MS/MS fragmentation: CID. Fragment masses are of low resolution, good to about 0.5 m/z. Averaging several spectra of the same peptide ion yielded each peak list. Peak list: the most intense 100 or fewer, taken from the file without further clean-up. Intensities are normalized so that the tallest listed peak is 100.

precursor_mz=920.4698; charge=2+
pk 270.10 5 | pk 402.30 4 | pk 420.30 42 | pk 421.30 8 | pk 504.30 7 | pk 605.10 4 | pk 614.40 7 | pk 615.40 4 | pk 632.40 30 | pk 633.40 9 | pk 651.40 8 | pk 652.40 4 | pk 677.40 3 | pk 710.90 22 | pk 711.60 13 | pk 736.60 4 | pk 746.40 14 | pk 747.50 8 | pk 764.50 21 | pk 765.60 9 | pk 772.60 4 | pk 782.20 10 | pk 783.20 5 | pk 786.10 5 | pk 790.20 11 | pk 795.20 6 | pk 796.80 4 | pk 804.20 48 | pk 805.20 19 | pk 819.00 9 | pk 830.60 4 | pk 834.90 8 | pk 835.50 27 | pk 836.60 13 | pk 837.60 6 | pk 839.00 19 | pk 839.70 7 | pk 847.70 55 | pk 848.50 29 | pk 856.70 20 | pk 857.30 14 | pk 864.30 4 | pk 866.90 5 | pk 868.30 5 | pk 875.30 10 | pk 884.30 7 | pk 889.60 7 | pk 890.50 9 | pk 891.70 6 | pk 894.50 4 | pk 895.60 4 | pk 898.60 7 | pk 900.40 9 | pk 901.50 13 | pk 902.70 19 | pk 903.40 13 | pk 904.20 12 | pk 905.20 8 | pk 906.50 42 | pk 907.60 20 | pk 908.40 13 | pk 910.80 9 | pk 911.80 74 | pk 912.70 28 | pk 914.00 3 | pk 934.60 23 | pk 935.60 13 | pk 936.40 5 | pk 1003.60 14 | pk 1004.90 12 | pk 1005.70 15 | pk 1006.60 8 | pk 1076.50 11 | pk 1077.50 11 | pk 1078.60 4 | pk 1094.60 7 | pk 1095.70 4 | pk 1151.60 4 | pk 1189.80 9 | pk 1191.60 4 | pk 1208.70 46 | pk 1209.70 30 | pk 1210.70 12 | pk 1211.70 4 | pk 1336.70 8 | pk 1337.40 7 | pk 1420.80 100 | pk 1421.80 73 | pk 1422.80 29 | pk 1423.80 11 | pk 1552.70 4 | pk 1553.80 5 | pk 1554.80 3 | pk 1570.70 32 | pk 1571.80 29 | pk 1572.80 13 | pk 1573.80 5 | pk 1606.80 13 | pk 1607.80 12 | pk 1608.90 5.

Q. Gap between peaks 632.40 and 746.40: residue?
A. Observed difference: 114.00. Matching residue: asparagine (N). Residue mass: 114.04.

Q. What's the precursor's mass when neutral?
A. Evaluating 2 × (m/z − 1.00728) gives 1838.925 Da.

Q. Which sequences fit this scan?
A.
1) LRPHFLAVC[+57.0215]NPDWSK [confident]

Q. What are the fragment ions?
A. b12 at 1420.80, p-18(2+) at 911.80, b12 isotope at 1421.80, b14(2+) at 847.70, b13(2+) at 804.20, b10 at 1208.70, y3 at 420.30, y7 at 906.50, y13 at 1570.70, y5 at 632.40, b10 isotope at 1209.70, y13 isotope at 1571.80, b7 at 835.50, b8 at 934.60, b12(2+) at 710.90, b6 at 764.50, y7 isotope at 907.60, y6 at 746.40, b13 at 1606.80, b7 isotope at 836.60, b8 isotope at 935.60, b13 isotope at 1607.80, y9 at 1076.50, b6 isotope at 765.60, y3 isotope at 421.30, b5 at 651.40, y11 at 1336.70, b4 at 504.30, b9 at 1094.60, y5-18 at 614.40, y13-17 at 1553.80, y13(2+) at 786.10, b5 isotope at 652.40, y3-18 at 402.30, b9 isotope at 1095.70, b10-17 at 1191.60, a6 at 736.60, y13-17 isotope at 1554.80

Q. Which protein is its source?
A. Phospholipid phosphatase 1 (Plpp1, O08564), residues 126 to 140.

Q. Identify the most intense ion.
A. That peak, m/z 1420.80, is b12: the first 12 residues (LRPHFLAVCNPD), charge 1+.